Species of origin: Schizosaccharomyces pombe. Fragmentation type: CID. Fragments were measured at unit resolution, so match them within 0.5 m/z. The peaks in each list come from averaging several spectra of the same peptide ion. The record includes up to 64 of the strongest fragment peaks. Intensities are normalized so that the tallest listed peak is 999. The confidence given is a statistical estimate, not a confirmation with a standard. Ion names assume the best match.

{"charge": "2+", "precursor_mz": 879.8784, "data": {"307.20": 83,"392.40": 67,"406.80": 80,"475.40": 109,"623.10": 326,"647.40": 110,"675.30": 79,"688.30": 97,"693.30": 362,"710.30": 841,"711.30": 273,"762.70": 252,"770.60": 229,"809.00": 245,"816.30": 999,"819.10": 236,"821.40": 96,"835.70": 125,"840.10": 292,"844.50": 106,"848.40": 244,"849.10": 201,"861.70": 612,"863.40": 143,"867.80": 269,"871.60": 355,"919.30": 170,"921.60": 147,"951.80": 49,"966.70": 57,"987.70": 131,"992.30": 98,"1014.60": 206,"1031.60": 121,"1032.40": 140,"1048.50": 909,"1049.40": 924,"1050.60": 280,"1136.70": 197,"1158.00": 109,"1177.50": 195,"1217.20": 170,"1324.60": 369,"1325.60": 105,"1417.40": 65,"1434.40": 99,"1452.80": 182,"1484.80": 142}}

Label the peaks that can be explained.
y2 = 307.20, y5 = 623.10, b6-H2O = 693.30, y6 = 710.30, b6 = 711.30, y7-NH3 = 821.40, b9-NH3 = 1032.40, y9 = 1048.50, b9 = 1049.40, b9 13C = 1050.60, y10 = 1177.50, y11 = 1324.60, y11 13C = 1325.60

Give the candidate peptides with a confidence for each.
FATDM(ox)EPLQSGC(cam)VC(cam)K
Match confidence: secure, 99%
Could also be: -

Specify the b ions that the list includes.
b6 and b9.

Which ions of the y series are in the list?
y2, y5, y6, y9, y10 and y11.

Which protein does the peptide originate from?
Queuine tRNA-ribosyltransferase accessory subunit 2 (qtr2, O14096), residues 296 to 310.

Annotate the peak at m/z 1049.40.
Ion b9 is the peak at m/z 1049.40: the first 9 residues (FATDMEPLQ), charge 1+.